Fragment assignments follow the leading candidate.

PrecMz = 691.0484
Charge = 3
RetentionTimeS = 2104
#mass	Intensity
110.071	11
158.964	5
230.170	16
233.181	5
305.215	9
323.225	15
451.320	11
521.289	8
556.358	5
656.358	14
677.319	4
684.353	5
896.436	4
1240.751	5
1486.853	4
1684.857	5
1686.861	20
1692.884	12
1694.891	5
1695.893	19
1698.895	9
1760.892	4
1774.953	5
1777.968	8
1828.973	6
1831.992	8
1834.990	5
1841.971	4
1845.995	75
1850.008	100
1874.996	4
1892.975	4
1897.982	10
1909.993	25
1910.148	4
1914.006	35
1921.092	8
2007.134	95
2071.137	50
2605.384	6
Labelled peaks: 451.320 [y1 +K[TMTpro]] | 556.358 [y5 2+] | 1240.751 [y6 +E] | 521.289 [b2 +[TMTpro]-SE] | 684.353 [b3 +Y] | 1486.853 [y8-CH4SO] | 896.436 [b5-CH4SO] | 656.358 [a3] | 2071.137 [precursor] | 305.215 [cleaved tag]
Suggested sequence: [TMTpro]-SEYM[Oxidation]EGGNK[TMTpro]K[TMTpro]
Conf.: fairly confident
Molecular formula: C71[13C]21H150N16[15N]6O28S; Precursor error: -0.2 ppm; Bond coverage: 5 of 9; Protein match: Aminopeptidase N (Anpep, P15684)

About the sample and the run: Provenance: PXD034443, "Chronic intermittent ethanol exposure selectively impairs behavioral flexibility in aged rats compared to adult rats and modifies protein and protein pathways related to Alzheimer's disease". Origin (species): Rattus norvegicus. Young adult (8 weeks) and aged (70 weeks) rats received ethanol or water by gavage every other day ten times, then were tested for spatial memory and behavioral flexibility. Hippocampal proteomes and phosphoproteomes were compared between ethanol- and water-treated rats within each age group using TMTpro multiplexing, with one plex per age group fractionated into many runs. Conditions of this sample: material: hippocampus; time: young adult (8 weeks old at start); tmt mix: ethanol gavage and water gavage rats; fraction: 2. The proteins were cleaved with trypsin. The mass spectrometer used for acquisition was Q Exactive HF.